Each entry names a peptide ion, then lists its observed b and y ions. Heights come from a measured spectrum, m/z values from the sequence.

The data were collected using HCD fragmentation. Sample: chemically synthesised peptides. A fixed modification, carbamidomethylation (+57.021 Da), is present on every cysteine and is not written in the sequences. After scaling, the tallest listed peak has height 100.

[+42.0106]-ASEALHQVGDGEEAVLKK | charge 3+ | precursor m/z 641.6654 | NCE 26
147.113	18	y1+
201.087	21	b2+
275.208	14	y2+
330.130	25	b3+
344.224	13	y6++
388.292	26	y3+
401.167	44	b4+
437.256	38	y8++
487.360	18	y4+
514.251	14	b5+
523.280	15	y10++
558.397	31	y5+
572.814	11	y11++
636.843	14	y12++
651.310	19	b6+
687.440	32	y6+
705.373	79	y13++
761.915	62	y14++
779.368	43	b7+
797.433	85	y15++
861.955	42	y16++
873.504	25	y8+
878.437	30	b8+
905.471	100	y17++
988.531	18	y9+
1045.552	51	y10+
1050.485	20	b10+
1107.506	15	b11+
1144.621	10	y11+

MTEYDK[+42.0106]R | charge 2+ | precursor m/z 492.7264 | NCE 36
175.119	15	y1+
233.095	8	b2+
312.161	1	y4++
345.224	100	y2+
460.251	17	y3+
623.315	42	y4+
752.357	49	y5+
853.405	44	y6+

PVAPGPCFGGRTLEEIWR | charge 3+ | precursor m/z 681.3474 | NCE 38
175.119	41	y1+
197.128	100	b2+
268.166	32	b3+
361.198	8	y2+
365.218	1	b4+
474.282	19	y3+
580.315	2	y9++
603.325	14	y4+
608.825	10	y10++
682.359	19	y11++
732.367	5	y5+
762.375	18	y12++
810.901	22	y13++
839.412	48	y14++
845.452	5	y6+
887.938	91	y15++
923.457	44	y16++
946.499	9	y7+
972.991	12	y17++

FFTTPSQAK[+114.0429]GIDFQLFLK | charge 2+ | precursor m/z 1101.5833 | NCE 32
147.113	14	y1+
260.197	22	y2+
295.144	72	b2+
396.192	25	b3+
407.265	55	y3+
520.349	24	y4+
648.408	16	y5+
795.476	33	y6+
853.467	96	y14++
903.991	28	y15++
910.503	51	y7+
1023.587	15	y8+
1080.609	100	y9+
1322.747	52	y10+
1393.784	43	y11+
1608.874	19	y13+
1705.927	72	y14+